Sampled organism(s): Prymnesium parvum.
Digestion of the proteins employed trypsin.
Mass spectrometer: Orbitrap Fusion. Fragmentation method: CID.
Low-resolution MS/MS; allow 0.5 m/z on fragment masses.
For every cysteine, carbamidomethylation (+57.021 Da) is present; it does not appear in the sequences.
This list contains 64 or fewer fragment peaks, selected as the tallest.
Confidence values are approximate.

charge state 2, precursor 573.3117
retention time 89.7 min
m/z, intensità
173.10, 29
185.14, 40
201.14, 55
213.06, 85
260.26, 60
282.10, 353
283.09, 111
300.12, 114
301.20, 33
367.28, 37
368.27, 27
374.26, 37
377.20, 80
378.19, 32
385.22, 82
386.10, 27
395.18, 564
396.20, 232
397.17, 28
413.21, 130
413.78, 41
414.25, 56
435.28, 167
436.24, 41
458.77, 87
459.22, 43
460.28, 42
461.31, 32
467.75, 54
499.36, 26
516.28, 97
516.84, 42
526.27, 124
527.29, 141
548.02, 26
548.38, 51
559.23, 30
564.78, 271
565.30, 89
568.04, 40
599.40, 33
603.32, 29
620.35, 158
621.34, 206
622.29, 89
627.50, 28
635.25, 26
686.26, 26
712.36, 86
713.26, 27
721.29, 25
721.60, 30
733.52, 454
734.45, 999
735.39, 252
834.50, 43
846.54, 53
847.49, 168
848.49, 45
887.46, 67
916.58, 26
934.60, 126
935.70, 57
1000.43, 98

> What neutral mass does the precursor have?
The m/z less the proton mass (1.00728), all multiplied by 2, is 1144.609 Da.

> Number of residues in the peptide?
Peptide length = 10 residues.

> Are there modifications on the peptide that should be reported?
The answer is no.

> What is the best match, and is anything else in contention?
1. DPSIICTVLK 0.99

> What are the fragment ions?
260.26 y2, 460.28 y4, 620.35 y5, 733.52 y6, 367.28 y6^2+, 846.54 y7, 516.28 y9^2+, 213.06 b2, 300.12 b3, 413.21 b4, 526.27 b5, 686.26 b6, 603.32 y5-NH3, 916.58 y8-NH3, 282.10 b3-H2O, 395.18 b4-H2O, 185.14 a2, 385.22 a4, 565.30 parent-NH3^2+

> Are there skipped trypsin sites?
None present.